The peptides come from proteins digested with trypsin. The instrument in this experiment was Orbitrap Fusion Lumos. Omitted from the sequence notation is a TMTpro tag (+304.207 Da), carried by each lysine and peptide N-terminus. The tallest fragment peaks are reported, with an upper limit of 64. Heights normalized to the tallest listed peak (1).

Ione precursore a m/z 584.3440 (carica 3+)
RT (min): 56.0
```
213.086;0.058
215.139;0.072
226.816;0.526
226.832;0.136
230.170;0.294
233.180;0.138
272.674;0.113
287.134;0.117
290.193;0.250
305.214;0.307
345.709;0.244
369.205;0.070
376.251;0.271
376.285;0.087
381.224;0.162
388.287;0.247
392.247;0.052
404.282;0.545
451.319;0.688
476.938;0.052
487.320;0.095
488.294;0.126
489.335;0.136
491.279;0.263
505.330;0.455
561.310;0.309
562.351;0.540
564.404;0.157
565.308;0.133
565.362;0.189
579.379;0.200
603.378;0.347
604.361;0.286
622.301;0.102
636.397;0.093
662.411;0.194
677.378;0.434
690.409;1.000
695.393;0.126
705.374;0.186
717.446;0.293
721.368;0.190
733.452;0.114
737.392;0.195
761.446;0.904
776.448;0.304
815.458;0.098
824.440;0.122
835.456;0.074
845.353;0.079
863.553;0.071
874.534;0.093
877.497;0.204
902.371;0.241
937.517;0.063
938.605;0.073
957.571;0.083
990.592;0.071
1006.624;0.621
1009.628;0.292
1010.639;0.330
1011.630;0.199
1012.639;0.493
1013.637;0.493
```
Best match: VTGQALTVN[Ammonia-loss]EK 75%
Interpreted peaks: int TGQ = 287.134, cleaved tag = 305.214, a1 = 376.285, b1 = 404.282, y1 = 451.319, b2-H2O = 487.320, b2 = 505.330, b3 = 562.351, a4 = 662.411, y3 = 677.378, b4 = 690.409, a5 = 733.452, b5 = 761.446, y4 = 776.448, b6 = 874.534, y5 = 877.497, b7-H2O = 957.571